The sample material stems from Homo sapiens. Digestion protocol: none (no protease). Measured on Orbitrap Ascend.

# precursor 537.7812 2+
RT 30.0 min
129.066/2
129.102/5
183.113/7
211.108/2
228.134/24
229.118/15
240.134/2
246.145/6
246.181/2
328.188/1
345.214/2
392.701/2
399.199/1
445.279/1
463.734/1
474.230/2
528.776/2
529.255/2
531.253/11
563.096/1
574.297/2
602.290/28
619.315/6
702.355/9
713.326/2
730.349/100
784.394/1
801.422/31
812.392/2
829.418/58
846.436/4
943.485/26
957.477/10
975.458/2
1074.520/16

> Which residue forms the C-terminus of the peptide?
The residue is valine (V).

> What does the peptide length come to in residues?
Length: 10 residues.

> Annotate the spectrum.
246.145 -> y2 +QV, 345.214 -> y3 +V, 474.230 -> b4, 531.253 -> b5 +G, 602.290 -> b6 +A, 730.349 -> b7 +Q, 829.418 -> b8 +V, 957.477 -> b9 +Q, 228.134 -> y2-18, 229.118 -> y2-17, 328.188 -> y3-17, 713.326 -> b7-17, 812.392 -> b8-17, 574.297 -> a6, 702.355 -> a7, 801.422 -> a8, 528.776 -> p-18^2, 129.066 -> int. GA

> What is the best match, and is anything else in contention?
RESTGAQVQV (secure)